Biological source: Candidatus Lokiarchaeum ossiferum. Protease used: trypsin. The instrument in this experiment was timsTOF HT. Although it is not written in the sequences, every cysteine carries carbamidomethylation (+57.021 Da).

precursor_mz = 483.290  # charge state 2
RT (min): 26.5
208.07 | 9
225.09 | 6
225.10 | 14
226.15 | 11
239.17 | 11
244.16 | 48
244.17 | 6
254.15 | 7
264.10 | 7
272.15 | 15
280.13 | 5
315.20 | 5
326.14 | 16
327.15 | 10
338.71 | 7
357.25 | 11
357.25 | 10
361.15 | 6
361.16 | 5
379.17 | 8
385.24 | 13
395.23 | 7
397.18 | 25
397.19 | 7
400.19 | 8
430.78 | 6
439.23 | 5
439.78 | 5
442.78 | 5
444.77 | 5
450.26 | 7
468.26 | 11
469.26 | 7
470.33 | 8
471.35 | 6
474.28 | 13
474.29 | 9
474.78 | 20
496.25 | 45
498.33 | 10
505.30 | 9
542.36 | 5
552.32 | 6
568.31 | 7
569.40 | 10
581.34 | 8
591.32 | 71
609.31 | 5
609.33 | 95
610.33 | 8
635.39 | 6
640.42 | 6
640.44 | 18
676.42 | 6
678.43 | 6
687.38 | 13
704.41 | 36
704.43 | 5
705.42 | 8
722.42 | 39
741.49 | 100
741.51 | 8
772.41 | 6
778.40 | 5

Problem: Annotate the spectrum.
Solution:
y2 +PK 244.16
y3 +L 357.25
y4 +L 470.33
y5 +V 569.40
y6 +A 640.44
y7 +T 741.49
y8²⁺ +H 439.78
b2 +SH 225.10
b4 +TA 397.18
b5 +V 496.25
b6 +L 609.33
b7 +L 722.42
y2-H2O 226.15
y8-H2O²⁺ 430.78
b4-H2O 379.17
b6-H2O 591.32
b7-H2O 704.41
a6 581.34
precursor-H2O²⁺ 474.29
precursor-NH3²⁺ 474.78
int(TAVL) 385.24

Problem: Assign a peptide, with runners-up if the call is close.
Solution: SHTAVLLPK
Assignment confidence: 0.99

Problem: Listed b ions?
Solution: b2, b4, b5, b6 and b7.